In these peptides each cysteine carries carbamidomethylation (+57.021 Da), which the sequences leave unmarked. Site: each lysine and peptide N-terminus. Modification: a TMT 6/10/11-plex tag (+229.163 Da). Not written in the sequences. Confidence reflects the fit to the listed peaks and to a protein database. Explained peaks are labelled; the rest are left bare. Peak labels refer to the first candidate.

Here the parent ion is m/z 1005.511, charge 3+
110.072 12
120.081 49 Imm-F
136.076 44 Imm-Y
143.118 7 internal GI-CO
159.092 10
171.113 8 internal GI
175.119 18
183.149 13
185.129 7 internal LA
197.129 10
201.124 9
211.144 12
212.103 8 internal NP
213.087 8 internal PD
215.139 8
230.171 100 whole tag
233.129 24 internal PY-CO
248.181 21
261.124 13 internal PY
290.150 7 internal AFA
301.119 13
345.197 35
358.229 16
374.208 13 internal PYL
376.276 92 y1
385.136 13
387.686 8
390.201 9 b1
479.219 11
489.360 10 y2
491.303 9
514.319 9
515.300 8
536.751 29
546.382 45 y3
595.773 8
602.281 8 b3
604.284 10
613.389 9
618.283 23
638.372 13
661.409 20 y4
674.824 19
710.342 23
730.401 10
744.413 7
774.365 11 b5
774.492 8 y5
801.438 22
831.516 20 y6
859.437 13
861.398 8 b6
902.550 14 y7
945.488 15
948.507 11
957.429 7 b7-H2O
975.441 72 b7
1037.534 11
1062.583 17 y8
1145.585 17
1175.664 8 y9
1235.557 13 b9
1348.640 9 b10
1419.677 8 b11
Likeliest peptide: CPDATSNPYLAFAAMLCAGIDGIK (99%)
Calculated mass: 3013.5117 Da
Share of listed intensity explained: 58%
Observed mass: 3013.511 Da

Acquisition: The biological source of the sample is Synechococcus elongatus PCC 7942 = FACHB-805. The peptides result from digestion with trypsin.